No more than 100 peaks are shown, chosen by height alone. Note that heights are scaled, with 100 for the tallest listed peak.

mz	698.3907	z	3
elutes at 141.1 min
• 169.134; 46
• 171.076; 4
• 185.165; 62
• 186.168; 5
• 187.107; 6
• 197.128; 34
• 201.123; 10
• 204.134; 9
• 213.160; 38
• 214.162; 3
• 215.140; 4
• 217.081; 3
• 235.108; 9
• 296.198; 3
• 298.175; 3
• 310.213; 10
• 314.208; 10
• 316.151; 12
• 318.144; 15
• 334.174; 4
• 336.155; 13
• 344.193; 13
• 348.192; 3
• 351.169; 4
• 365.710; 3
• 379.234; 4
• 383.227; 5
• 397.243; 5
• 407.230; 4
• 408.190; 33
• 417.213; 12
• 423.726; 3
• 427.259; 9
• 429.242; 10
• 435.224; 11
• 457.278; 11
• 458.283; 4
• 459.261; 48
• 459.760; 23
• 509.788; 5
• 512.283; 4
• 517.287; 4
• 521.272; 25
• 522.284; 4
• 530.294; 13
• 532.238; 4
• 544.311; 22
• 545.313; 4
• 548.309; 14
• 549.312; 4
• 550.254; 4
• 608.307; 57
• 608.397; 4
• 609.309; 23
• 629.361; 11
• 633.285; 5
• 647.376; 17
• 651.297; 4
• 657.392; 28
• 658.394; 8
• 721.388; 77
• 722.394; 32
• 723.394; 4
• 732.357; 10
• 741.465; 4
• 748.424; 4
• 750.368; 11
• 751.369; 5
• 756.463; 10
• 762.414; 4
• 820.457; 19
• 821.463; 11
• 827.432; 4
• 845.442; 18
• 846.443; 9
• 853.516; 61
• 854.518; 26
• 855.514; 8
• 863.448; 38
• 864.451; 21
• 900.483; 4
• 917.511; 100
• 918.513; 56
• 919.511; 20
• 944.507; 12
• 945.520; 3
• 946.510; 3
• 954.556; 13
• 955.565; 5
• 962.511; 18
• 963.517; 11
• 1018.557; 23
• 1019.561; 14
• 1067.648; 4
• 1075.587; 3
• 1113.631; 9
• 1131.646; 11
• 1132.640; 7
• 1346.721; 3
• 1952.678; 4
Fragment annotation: 169.134: int. PV-CO | 185.165: a2 | 186.168: a2 13C | 187.107: y2-NH3 | 197.128: int. PV | 201.123: int. VT | 204.134: y2 | 213.160: b2 | 214.162: b2 13C | 215.140: int. LT | 217.081: int. TD | 235.108: int. SF | 296.198: b3-H2O | 298.175: int. TPV | 310.213: int. PVL | 314.208: b3 | 316.151: int. VTD | 318.144: int. TSF-H2O | 334.174: int. SFV | 336.155: int. TSF | 344.193: y4-CH4SO | 348.192: int. FVT | 351.169: y3 | 383.227: b4-H2O | 397.243: int. PVLS | 408.190: y4 | 427.259: y9-CH4SO^2 | 435.224: int. VTSF | 457.278: y5-CH4SO | 458.283: y5-CH4SO 13C | 459.261: y9^2 | 459.760: y9^2 13C | 509.788: y10^2 | 521.272: y5 | 530.294: b5-H2O | 544.311: y6-CH4SO | 545.313: y6-CH4SO 13C | 548.309: b5 | 549.312: b5 13C | 608.307: y6 | 609.309: y6 13C | 629.361: b6-H2O | 647.376: b6 | 657.392: y7-CH4SO | 658.394: y7-CH4SO 13C | 721.388: y7 | 722.394: y7 13C | 723.394: y7 13C2 | 748.424: b7 | 756.463: y8-CH4SO | 820.457: y8 | 821.463: y8 13C | 845.442: b8-H2O | 846.443: b8-H2O 13C | 853.516: y9-CH4SO | 854.518: y9-CH4SO 13C | 855.514: y9-CH4SO 13C2 | 863.448: b8 | 864.451: b8 13C | 900.483: y9-NH3 | 917.511: y9 | 918.513: y9 13C | 919.511: y9 13C2 | 944.507: b9-H2O | 954.556: y10-CH4SO | 955.565: y10-CH4SO 13C | 962.511: b9 | 963.517: b9 13C | 1018.557: y10 | 1019.561: y10 13C | 1067.648: y11-CH4SO | 1113.631: y11-H2O | 1131.646: y11 | 1132.640: y11 13C
Putative peptide: IVTSFVTDVLTPVLSLGM(ox)GK
P(correct): 99%
Not ruled out: -
Elemental formula: C95H161N21O29S
Bond coverage: 16 of 19
Taxon: Bdellovibrio bacteriovorus
Measured neutral mass: 2092.150 Da
Order not fixed by the main ion series: I1-V2, S4-F5, G19-K20

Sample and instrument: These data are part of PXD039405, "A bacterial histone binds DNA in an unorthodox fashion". The sample: organism: Bdellovibrio bacteriovorus; material: cells; extract: whole cell extract; method: Q Exactive, HCD, 120 min gradient. Enzyme: trypsin. Fragmentation type: HCD.